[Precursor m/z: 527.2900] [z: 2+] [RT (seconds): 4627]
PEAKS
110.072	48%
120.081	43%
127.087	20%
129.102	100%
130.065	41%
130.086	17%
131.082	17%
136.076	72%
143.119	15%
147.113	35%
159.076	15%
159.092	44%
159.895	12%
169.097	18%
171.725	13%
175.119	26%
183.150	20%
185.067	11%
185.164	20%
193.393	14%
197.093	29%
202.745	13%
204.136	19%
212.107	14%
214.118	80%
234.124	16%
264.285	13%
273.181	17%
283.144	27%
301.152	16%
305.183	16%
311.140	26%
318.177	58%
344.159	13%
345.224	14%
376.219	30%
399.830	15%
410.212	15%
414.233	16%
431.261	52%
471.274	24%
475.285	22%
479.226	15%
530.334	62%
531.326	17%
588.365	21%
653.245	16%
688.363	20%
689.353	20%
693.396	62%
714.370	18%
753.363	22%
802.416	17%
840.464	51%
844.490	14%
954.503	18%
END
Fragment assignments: 129.102 [y1-H2O] | 214.118 [b2] | 136.076 [imm. Y] | 693.396 [y6] | 530.334 [y5] | 318.177 [y3] | 431.261 [y4] | 840.464 [y7] | 120.081 [imm. F] | 147.113 [y1] | 197.093 [b2-NH3] | 283.144 [int FY-CO] | 311.140 [int FY] | 204.136 [y2] | 954.503 [y8] | 130.086 [y1-NH3] | 414.233 [y4-NH3] | 301.152 [y3-NH3] | 410.212 [int FYV] | 344.159 [b3-NH3]
First choice: VNFYVINGK (99%)
Chemical formula: C50H76N12O13
Precursor mass error: -0.0 ppm
Bond coverage: 8 of 8
Source protein: Nuclear factor of activated T-cells, cytoplasmic 2 (Nfatc2, Q60591)
Protein's organism: Mus musculus
Neutral mass: 1052.565 Da
Order not fixed by the main ion series: none

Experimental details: Species of origin: Mus musculus. The protein sample was treated with trypsin for digestion. Fragmentation: HCD; instrument: Orbitrap Exploris 480.